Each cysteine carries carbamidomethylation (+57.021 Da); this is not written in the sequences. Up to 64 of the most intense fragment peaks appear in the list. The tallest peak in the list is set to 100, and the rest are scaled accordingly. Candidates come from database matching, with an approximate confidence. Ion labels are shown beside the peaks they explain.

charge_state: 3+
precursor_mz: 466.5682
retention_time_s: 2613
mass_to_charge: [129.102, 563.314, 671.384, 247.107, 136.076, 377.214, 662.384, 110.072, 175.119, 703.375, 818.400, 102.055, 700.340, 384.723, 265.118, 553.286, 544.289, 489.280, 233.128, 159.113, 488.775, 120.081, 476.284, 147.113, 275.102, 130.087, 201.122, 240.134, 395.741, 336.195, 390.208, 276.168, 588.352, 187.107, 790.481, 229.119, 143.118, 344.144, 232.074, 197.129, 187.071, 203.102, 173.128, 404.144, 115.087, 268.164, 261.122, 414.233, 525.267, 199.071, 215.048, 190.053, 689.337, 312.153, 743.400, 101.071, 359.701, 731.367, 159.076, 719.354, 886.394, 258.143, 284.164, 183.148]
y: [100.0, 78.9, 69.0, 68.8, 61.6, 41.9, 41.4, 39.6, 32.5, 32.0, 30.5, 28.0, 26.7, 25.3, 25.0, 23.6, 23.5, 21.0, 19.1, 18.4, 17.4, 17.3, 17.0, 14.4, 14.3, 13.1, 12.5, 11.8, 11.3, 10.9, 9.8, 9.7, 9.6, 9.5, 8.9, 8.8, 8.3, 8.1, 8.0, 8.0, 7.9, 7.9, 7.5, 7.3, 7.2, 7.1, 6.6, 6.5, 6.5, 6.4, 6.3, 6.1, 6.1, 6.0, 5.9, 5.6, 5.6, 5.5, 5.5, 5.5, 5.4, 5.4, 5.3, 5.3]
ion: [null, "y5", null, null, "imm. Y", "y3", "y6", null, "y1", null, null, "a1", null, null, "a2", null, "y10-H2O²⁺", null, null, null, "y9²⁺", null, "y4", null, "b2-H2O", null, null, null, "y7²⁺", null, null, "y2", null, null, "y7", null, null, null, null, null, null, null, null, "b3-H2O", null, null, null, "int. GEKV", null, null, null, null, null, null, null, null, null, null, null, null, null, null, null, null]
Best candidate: EYEGEKVSVTTR
Assignment confidence: near certain, 99%
Mods: none
Elemental formula: C59H96N16O23
Precursor mass error: -0.5 ppm
Matched intensity: 36%
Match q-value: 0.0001
Organism: Mus musculus
Residues whose order the peaks leave open: E1-E3, G4-E5
Apparently also in the isolation window: IDDVVNTR (2+, m/z 466.25): b2 229.119, b3 344.144, y3 390.208, y4 489.280, y6 703.375, y7 818.400

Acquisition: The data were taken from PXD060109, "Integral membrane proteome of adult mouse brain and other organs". The sample material stems from Mus musculus. Experimental condition: genotype: wild type; material: kidney; extract: integral membrane fraction (carbonate-extracted); time: adult. Enzymatic digestion was performed using trypsin.